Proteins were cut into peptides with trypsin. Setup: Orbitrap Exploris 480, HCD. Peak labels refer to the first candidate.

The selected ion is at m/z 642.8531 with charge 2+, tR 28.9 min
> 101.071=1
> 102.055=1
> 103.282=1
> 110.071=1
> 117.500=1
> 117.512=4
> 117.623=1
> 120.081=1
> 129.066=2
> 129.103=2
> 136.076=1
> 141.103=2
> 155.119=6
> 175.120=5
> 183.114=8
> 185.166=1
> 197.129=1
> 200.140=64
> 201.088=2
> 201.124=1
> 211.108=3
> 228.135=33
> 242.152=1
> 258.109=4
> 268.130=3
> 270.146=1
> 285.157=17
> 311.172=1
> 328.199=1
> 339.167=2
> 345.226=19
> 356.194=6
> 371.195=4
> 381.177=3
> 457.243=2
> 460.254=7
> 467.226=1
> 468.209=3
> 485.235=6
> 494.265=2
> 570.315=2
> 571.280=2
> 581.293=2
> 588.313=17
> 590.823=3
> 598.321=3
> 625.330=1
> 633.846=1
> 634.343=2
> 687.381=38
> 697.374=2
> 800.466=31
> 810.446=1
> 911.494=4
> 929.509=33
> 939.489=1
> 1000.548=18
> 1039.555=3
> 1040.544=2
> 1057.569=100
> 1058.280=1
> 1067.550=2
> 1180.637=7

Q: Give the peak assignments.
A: {"y1": 175.12, "y3": 345.23, "y4": 460.25, "y5": 588.31, "y6": 687.38, "y7": 800.47, "y8": 929.51, "y9": 1000.55, "y10": 1057.57, "b2": 228.14, "b3": 285.16, "b4": 356.19, "b5": 485.24, "b6": 598.32, "y3-NH3": 328.20, "y5-NH3": 571.28, "y8-H2O": 911.49, "y10-H2O": 1039.56, "y10-NH3": 1040.54, "b2-NH3": 211.11, "b3-NH3": 268.13, "b4-NH3": 339.17, "b5-H2O": 467.23, "b5-NH3": 468.21, "b6-NH3": 581.29, "a2": 200.14, "a5": 457.24, "precursor-H2O++": 633.85, "precursor-NH3++": 634.34, "internal GA": 129.07, "internal AE": 201.09, "internal LGA": 242.15, "internal GAE": 258.11, "internal LGAE": 371.20, "immonium Q": 101.07, "immonium E": 102.06}

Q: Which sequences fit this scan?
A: NLGAEIVQDGLR (confidence 99%)